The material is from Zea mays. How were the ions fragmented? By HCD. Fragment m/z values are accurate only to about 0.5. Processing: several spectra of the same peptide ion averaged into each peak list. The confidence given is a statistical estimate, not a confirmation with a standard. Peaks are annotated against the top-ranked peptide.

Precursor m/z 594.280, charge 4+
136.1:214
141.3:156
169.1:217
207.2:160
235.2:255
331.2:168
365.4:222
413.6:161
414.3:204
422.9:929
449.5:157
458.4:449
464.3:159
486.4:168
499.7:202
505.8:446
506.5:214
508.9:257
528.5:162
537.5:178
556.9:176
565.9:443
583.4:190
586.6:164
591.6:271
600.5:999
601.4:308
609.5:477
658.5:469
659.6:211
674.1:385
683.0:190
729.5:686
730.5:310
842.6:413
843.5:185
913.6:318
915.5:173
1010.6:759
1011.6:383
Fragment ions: y4 (464.3); y5 (601.4); y6 (658.5); y7 (729.5); y8 (842.6); y9 (913.6); y10 (1010.6); y10^2 (505.8); b2 (235.2); b4 (486.4); b7^2 (422.9); b8 (915.5); b8^2 (458.4); b9^2 (508.9); b10^2 (537.5); b11^2 (565.9); b12^2 (609.5); b13^2 (683.0); y5-H2O (583.4); b3-H2O (331.2); b11-H2O^2 (556.9); b12-H2O^2 (600.5); b13-H2O^2 (674.1); a2 (207.2); b6^2 or y7^2 (365.4); y6 isotope (659.6); y8 isotope (843.5); y10 isotope (1011.6)
Ranking:
1. HPNHENDATGGSFPALAGHSMVK	0.99
Mods: none
Molecular formula: C101H152N32O33S
Cleavages seen: 15 of 22